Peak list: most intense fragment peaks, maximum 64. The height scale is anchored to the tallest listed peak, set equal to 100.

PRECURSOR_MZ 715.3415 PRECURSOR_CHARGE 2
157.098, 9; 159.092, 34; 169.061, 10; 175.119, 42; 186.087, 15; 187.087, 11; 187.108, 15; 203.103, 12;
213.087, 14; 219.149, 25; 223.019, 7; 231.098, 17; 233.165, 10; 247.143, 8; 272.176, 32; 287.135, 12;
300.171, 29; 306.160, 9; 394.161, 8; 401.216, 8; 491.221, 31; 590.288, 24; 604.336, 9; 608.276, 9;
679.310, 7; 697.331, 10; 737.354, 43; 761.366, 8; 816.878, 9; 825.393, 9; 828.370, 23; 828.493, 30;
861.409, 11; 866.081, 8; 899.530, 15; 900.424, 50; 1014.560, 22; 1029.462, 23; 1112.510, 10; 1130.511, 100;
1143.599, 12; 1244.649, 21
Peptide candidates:
#1 LWTEYFVSNDR: very strong
Molecular formula: C66H92N16O20 | Calculated mass: 1428.6674 Da | Precursor error: +0.7 ppm | Residues the ladder does not order: L1-W2, S8-D10
Assigned peaks: {"159.092": "immonium W", "175.119": "y1", "187.108": "internal VS", "203.103": "internal TE-CO", "213.087": "internal TE-H2O", "219.149": "internal FV-CO", "231.098": "internal TE", "247.143": "internal FV", "272.176": "a2", "287.135": "y5-NH3++", "300.171": "b2", "394.161": "internal TEY", "401.216": "b3", "491.221": "y4", "590.288": "y5", "737.354": "y6", "900.424": "y7", "1029.462": "y8", "1112.510": "y9-H2O", "1130.511": "y9"}

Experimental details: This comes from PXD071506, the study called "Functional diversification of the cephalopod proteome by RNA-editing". Organisms in this study: Homo sapiens and Doryteuthis pealeii. enzyme=trypsin. Instrument = Orbitrap Exploris 480; fragmentation = HCD.